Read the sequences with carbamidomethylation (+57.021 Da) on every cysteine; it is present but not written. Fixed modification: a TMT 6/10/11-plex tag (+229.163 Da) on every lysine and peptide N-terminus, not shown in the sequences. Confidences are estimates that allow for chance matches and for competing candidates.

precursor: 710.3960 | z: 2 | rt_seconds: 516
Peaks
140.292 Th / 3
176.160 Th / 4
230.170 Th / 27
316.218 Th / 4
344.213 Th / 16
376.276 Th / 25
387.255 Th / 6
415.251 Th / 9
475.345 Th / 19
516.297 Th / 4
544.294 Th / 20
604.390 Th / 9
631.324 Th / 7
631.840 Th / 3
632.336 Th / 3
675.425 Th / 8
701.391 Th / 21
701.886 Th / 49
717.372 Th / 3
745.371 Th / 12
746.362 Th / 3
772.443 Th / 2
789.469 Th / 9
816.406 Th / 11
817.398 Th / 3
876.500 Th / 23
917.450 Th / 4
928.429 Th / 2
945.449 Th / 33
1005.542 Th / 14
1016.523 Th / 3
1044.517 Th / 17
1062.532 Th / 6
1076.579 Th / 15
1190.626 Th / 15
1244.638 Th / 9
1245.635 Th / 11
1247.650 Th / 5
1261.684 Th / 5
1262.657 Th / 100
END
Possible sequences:
1) NAESNAEVK (confident, 99%)
Error: +0.2 ppm | Backbone bonds with an ion: 8 of 8 | From protein: Uncharacterized protein (CHLRE_13g568900v5, A8HS59) | Protein positions: 99-107 | Residues the ladder does not order: none
Fragment assignments: tag ion (230.17), a_1 (316.22), b_1 (344.21), y_1 (376.28), a_2 (387.26), b_2 (415.25), y_2 (475.35), a_3 (516.30), b_3 (544.29), y_3 (604.39), b_4 (631.32), y_4 (675.43), precursor-H2O²⁺ (701.39), precursor-NH3²⁺ (701.89), a_5 (717.37), b_5 (745.37), y_5-NH3 (772.44), y_5 (789.47), b_6 (816.41), y_6 (876.50), a_7 (917.45), b_7-NH3 (928.43), b_7 (945.45), y_7 (1005.54), a_8 (1016.52), b_8 (1044.52), y_8 (1076.58)

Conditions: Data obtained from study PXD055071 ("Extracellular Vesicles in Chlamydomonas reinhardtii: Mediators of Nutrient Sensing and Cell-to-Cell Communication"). Taxonomy: Chlamydomonas reinhardtii. Sample conditions: material: extracellular vesicles from culture medium. Enzyme used for proteolysis: trypsin. Setup: Orbitrap Fusion, HCD.